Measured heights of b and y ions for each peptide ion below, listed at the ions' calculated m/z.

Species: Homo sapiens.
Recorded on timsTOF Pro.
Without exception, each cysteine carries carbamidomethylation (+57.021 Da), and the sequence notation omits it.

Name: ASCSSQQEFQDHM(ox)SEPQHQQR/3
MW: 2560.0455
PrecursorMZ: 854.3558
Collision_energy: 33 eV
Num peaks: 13
397.207 61 y6++
505.244 35 y8++
621.230 43 b6
647.291 35 y10++
749.288 7 b7
793.406 29 y6
842.368 69 y13++
878.331 33 b8
906.890 100 y14++
970.919 8 y15++
1078.464 35 y17++
1121.980 17 y18++
1201.995 33 y19++

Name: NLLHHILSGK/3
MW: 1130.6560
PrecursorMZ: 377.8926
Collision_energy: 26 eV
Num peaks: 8
204.134 85 y2
291.166 65 y3
396.230 76 y7++
404.250 42 y4
478.277 75 b4
517.334 100 y5
654.393 83 y6
904.536 14 y8

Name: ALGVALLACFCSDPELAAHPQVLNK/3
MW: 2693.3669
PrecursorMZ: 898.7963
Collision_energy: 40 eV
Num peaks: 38
242.150 13 b3
261.156 39 y2
341.218 47 b4
374.240 30 y3
412.255 78 b5
473.308 11 y4
489.280 25 y9++
525.340 44 b6
545.822 25 y10++
601.367 26 y5
610.343 30 y11++
638.424 15 b7
658.870 12 y12++
698.420 48 y6
709.461 28 b8
716.383 47 y13++
759.899 27 y14++
835.478 16 y7
839.914 36 y15++
869.491 22 b9
906.516 18 y8
913.449 52 y16++
977.553 26 y9
993.464 17 y17++
1016.560 15 b10
1028.983 100 y18++
1047.511 22 b20++
1085.525 24 y19++
1090.637 27 y10
1111.540 20 b21++
1142.067 14 y20++
1161.074 7 b22++
1177.585 63 y21++
1219.679 20 y11
1255.630 21 y23++
1316.732 30 y12
1475.702 10 b14
1518.791 10 y14

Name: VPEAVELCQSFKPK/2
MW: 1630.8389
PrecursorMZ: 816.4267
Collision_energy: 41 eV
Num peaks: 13
372.261 60 y3
397.208 67 b4
496.277 100 b5
519.329 23 y4
606.361 30 y5
625.319 76 b6
738.403 25 b7
894.450 54 y7
1007.534 61 y8
1026.492 25 b9
1136.577 38 y9
1235.645 56 y10
1260.593 25 b11

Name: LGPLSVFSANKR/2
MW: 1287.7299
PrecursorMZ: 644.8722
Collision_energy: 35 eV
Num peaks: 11
268.166 85 b3
381.250 95 b4
417.257 59 y3
468.282 48 b5
488.294 72 y4
575.326 91 y5
722.394 100 y6
821.463 81 y7
908.495 88 y8
986.531 69 b10
1021.579 14 y9

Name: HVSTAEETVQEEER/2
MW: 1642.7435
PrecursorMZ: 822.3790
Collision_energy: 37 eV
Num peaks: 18
237.135 76 b2
304.162 77 y2
324.167 100 b3
425.214 88 b4
433.204 60 y3
496.251 35 b5
562.247 54 y4
625.294 12 b6
690.305 42 y5
754.337 34 b7
789.374 45 y6
855.384 40 b8
890.421 37 y7
954.453 49 b9
1082.511 12 b10
1211.554 45 b11
1407.623 69 y12
1506.692 25 y13

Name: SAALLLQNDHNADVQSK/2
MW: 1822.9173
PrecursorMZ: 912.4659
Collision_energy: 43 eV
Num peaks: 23
230.114 60 b3
234.145 52 y2
343.198 44 b4
362.203 25 y3
456.282 97 b5
461.272 94 y4
569.366 100 b6
576.299 31 y5
647.336 47 y6
697.424 6 b7
761.379 22 y7
811.467 37 b8
898.438 26 y8
926.494 6 b9
1013.465 28 y9
1127.508 15 y10
1248.633 44 b12
1255.566 42 y11
1363.660 22 b13
1368.650 46 y12
1462.729 14 b14
1481.734 18 y13
1590.787 23 b15

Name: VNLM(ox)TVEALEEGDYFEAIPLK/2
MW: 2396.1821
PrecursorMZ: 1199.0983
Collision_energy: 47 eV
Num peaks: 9
357.250 49 y3
470.334 72 y4
541.371 100 y5
674.354 55 b6
803.397 13 b7
817.482 15 y7
874.434 57 b8
1095.572 13 y9
1410.679 49 y12

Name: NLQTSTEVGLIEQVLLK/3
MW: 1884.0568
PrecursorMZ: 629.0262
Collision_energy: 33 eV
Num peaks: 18
356.193 19 b3
373.281 100 y3
421.771 58 y7++
457.241 42 b4
472.349 9 y4
478.313 10 y8++
544.273 43 b5
600.408 71 y5
645.320 34 b6
729.451 70 y6
774.363 41 b7
842.535 89 y7
873.431 40 b8
930.453 65 b9
1012.640 30 y9
1111.708 43 y10
1240.751 17 y11
1413.722 19 b13

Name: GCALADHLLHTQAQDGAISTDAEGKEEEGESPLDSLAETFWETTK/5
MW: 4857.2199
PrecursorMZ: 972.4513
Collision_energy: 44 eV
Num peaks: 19
289.096 37 b3
402.181 69 b4
478.251 46 y4
595.293 11 b11++
613.309 50 y10++
659.322 32 b12++
664.330 9 y5
758.870 53 b14++
811.398 100 y6
844.894 63 b16++
880.413 53 b17++
912.446 22 y7
951.472 57 b9
1041.489 24 y8
1088.531 65 b10
1112.526 9 y9
1188.548 28 b23++
1312.642 28 y11
1317.637 37 b12

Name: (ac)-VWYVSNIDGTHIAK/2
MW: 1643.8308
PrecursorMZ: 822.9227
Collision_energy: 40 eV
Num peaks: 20
218.150 26 y2
328.166 89 b2
331.234 28 y3
468.293 48 y4
491.229 100 b3
569.341 48 y5
590.297 59 b4
626.362 16 y6
677.329 50 b5
741.389 66 y7
854.473 15 y8
904.456 12 b7
968.516 24 y9
1055.548 38 y10
1154.616 37 y11
1177.552 24 b10
1314.611 7 b11
1317.680 34 y12
1427.695 33 b12
1503.759 7 y13

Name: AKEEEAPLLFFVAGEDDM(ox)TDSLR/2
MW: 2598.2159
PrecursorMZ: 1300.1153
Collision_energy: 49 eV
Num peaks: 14
490.262 63 y4
587.267 100 b5
658.304 62 b6
738.345 63 y6
755.357 94 b7
868.441 19 b8
968.399 70 y8
981.525 49 b9
1097.442 38 y9
1128.594 78 b10
1225.500 21 y11
1275.662 44 b11
1374.730 65 b12
1471.637 57 y13